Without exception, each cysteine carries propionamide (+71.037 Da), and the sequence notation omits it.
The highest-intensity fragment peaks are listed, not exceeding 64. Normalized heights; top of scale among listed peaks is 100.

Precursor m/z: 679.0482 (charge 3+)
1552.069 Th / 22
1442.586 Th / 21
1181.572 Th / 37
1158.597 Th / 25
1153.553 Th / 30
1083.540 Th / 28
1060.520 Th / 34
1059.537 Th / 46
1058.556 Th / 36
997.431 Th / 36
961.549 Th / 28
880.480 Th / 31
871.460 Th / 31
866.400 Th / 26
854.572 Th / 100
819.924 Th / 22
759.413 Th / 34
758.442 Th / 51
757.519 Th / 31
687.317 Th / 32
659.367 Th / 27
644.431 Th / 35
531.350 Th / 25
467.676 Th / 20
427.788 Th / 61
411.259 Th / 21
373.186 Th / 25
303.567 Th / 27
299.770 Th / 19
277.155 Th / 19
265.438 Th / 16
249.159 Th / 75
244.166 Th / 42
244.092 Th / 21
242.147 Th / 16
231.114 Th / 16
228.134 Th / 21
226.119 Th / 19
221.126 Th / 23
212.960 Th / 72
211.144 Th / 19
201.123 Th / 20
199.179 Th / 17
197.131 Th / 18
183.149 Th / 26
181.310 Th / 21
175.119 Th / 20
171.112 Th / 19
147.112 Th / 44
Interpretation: IYQDPQVMLAPLISIALK with a sodium ion in place of a proton (+21.982 Da) (unlocalised)
How sure: 40%
Peak annotations: y1 (147.112); y5 (531.350); y6 (644.431); y7 (757.519); y8 (854.572); y8(2+) (427.788); b2 (277.155); b7 (866.400); b8 (997.431); b10 (1181.572); a2 (249.159); internal PLIS (411.259)

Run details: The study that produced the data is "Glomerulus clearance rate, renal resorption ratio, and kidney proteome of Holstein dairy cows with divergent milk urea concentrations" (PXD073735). Organism: Bos taurus. Sample details: strain: German Holstein; material: kidney cortex and medulla; medium: total mixed ration, 15% crude protein. Cleavage enzyme: trypsin. Which instrument? Q Exactive HF.